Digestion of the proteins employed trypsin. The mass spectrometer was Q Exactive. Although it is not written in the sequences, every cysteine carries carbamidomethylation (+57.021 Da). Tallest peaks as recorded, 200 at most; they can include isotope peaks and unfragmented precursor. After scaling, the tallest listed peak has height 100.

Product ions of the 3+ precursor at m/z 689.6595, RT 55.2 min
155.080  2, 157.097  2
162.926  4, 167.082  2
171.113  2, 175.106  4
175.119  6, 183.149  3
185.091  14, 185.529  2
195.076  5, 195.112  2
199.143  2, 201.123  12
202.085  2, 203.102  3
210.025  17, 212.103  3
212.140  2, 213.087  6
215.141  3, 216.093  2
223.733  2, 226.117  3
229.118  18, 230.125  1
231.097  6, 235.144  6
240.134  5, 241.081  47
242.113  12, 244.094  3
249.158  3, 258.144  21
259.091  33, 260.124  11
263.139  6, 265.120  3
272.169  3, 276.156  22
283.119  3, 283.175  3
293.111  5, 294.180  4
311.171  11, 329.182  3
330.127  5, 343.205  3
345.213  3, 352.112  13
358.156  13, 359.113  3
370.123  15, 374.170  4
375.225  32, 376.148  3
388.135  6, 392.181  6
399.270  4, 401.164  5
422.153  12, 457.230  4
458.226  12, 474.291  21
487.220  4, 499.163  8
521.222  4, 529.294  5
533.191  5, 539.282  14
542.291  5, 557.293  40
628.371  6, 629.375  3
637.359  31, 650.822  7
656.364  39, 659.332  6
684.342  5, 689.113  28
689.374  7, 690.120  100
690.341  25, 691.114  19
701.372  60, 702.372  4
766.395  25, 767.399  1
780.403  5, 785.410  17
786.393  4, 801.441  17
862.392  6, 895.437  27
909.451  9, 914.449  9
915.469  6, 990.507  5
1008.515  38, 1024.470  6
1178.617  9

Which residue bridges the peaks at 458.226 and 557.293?
The interval measures 99.067 and matches valine (V), residue mass 99.068.

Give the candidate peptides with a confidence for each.
KAEEVVEEEEEEYVVEK (prob. 99%)

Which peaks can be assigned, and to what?
* 258.144 = y2-18
* 276.156 = y2
* 311.171 = b3-18
* 329.182 = b3
* 370.123 = EEE-18 internal
* 374.170 = EYV-18 internal
* 375.225 = y3
* 388.135 = EEE internal
* 392.181 = EYV internal
* 422.153 = EEY internal
* 457.230 = EEVV internal
* 458.226 = b4
* 474.291 = y4
* 521.222 = EEYV internal
* 539.282 = b5-18
* 557.293 = b5
* 628.371 = a6
* 629.375 = a6+i
* 637.359 = y5
* 656.364 = b6
* 766.395 = y6
* 767.399 = y6+i
* 785.410 = b7
* 895.437 = y7
* 914.449 = b8
* 1024.470 = y8

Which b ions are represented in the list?
b3, b4, b5, b6, b7 and b8.